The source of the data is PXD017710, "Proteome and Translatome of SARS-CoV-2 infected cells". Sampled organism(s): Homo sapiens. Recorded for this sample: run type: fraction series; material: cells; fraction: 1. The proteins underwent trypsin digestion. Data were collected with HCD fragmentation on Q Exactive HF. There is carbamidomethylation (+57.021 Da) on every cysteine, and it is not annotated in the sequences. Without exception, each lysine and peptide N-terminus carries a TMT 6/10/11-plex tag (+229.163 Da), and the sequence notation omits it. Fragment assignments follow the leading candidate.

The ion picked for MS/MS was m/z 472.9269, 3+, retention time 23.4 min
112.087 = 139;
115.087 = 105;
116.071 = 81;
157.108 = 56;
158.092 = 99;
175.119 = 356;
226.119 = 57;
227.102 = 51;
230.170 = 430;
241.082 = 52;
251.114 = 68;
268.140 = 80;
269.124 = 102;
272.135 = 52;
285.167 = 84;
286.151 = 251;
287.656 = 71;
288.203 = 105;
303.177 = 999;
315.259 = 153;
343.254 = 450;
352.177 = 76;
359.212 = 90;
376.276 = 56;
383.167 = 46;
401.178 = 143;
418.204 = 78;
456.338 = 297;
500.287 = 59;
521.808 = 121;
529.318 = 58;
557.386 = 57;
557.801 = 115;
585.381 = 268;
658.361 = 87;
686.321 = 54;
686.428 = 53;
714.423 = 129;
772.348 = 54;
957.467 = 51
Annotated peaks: y1 +R 175.119, y2 +Q 303.177, y3 +D 418.204, y4^2+ +R 287.656, y5^2+ +E 352.177, b1 +L 343.254, b2 +L 456.338, b3 +E 585.381, b4 +E 714.423, b6^2+ +ER 500.287, b7^2+ +D 557.801, y1-H2O 157.108, y1-NH3 158.092, y2-H2O 285.167, y2-NH3 286.151, y3-NH3 401.178, y5-NH3 686.321, a1 315.259, a3 557.386, a4 686.428, RD internal 272.135, R-NH3 immonium 112.087, cleaved tag 230.170
Rank 1: LLEEERDQR
Confidence: 0.99
Also possible: none
Modified residues: only the fixed ones
Elemental formula: C56[13C]4H102N17[15N]O21
Bonds covered: 8 of 8
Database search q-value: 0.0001
Organism: Homo sapiens
Observed mass: 1415.759 Da